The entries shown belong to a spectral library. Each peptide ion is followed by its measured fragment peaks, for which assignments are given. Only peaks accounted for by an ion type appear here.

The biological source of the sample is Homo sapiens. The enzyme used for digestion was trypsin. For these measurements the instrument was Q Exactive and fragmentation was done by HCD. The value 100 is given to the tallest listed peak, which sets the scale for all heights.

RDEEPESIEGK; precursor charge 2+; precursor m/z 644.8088
* 129.102|97 y1-H2O+
* 129.111|9 a1+
* 130.086|32 y1-NH3+
* 147.113|79 y1+
* 186.124|15 y2-H2O+
* 204.134|70 y2+
* 315.166|62 y3-H2O+
* 333.177|100 y3+
* 401.180|9 b3+
* 470.214|14 b8-NH3++
* 530.224|31 b4+
* 635.800|10 precursor-H2O++
* 756.320|24 b6+
* 759.388|12 y7+
* 825.343|21 b7-H2O+
* 843.350|37 b7+
* 928.443|33 a8+
* 956.439|25 b8+
* 1057.487|16 a9+
* 1085.476|53 b9+
Posterior probability: 0.90